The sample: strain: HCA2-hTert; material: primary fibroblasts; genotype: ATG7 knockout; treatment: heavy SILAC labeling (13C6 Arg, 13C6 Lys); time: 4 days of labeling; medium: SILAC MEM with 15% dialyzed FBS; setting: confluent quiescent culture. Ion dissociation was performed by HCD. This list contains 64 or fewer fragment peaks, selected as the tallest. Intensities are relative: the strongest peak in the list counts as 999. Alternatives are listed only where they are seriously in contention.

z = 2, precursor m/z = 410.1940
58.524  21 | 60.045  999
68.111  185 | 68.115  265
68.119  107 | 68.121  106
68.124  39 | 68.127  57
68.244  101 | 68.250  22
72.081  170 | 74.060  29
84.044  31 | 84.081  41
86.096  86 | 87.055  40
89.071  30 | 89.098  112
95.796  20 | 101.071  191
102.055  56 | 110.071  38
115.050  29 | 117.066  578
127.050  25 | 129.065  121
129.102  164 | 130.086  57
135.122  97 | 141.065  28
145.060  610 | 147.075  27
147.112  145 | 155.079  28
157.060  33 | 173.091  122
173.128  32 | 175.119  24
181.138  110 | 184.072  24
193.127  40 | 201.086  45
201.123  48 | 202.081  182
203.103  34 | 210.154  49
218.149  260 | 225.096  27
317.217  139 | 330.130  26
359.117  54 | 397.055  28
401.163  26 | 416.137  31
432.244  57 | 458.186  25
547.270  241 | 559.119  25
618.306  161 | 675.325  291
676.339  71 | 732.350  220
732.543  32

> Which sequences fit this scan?
  SGGADDVAK (99%)

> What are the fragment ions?
147.112 -> y1, 218.149 -> y2, 317.217 -> y3, 432.244 -> y4, 547.270 -> y5, 618.306 -> y6, 675.325 -> y7, 732.350 -> y8, 145.060 -> b2, 202.081 -> b3, 129.102 -> y1-H2O, 130.086 -> y1-NH3, 201.123 -> y2-NH3, 127.050 -> b2-H2O, 184.072 -> b3-H2O, 60.045 -> a1, 117.066 -> a2, 87.055 -> GG-CO internal, 101.071 -> GA-CO internal, 115.050 -> GG internal, 129.065 -> GA internal, 330.130 -> DDV internal, 359.117 -> GADD internal, 401.163 -> ADDV internal, 72.081 -> imm V, 84.081 -> imm K-NH3

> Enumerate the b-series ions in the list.
b2 and b3.

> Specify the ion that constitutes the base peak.
That's a1 at m/z 60.045, in other words the first residue (S), charge 1+, minus CO.